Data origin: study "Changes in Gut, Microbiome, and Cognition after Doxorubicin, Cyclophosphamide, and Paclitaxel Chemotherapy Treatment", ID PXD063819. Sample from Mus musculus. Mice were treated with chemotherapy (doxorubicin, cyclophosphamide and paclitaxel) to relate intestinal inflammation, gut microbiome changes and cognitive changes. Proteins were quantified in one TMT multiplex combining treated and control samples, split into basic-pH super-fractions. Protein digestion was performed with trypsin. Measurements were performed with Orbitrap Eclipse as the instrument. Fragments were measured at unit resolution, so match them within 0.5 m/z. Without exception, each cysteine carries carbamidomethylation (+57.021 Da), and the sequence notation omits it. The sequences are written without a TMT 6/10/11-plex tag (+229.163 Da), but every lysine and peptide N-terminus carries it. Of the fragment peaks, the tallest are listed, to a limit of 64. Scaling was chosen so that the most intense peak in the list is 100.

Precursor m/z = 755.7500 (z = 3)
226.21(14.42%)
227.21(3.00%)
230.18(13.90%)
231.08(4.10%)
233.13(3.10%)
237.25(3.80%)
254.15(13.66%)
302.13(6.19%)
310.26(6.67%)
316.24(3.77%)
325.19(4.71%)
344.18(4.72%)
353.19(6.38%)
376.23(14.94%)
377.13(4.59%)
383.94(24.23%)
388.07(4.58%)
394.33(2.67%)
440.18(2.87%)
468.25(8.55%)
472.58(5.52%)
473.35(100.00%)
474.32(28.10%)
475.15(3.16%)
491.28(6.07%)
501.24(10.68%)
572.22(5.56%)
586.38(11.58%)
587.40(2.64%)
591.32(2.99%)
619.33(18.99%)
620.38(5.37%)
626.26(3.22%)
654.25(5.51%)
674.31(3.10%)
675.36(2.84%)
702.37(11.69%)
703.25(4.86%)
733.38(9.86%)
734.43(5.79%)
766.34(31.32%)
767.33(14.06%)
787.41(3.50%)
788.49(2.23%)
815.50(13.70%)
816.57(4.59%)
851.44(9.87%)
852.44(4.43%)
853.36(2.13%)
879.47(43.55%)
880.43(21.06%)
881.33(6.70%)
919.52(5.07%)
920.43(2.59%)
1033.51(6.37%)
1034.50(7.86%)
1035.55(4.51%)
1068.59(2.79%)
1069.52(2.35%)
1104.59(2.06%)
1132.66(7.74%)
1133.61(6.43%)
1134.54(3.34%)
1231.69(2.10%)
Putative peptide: NFQM(ox)IPGVVDGEFLPK
P(correct): 0.99
Modified residues: oxidation on M4
Molecular formula: C99[13C]8H167N21[15N]2O28S
Calculated mass: 2264.2281 Da
Precursor error: +0.0 ppm
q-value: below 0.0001
Protein: Carboxylic ester hydrolase (Ces2g, E9PV38)
Position in protein: 307-322
Protein's organism: Mus musculus
Precursor neutral mass: 2264.228 Da
Residues the ladder does not order: P6-G7
Explained peaks: 473.35 -> y2, 879.47 -> b5, 766.34 -> b4, 474.32 -> y2 13C, 383.94 -> b4^2, 880.43 -> b5 13C, 619.33 -> b3, 376.23 -> y1, 767.33 -> b4 13C, 702.37 -> b11^2, 586.38 -> y3, 851.44 -> a5, 733.38 -> y4, 1034.50 -> y7, 1132.66 -> b8, 1033.51 -> b7, 491.28 -> b2, 734.43 -> y4 13C, 620.38 -> b3 13C, 919.52 -> y6, 344.18 -> b1, 377.13 -> y1 13C, 1035.55 -> y7 13C, 316.24 -> a1, 591.32 -> a3, 587.40 -> y3 13C, 920.43 -> y6 13C, 1231.69 -> b9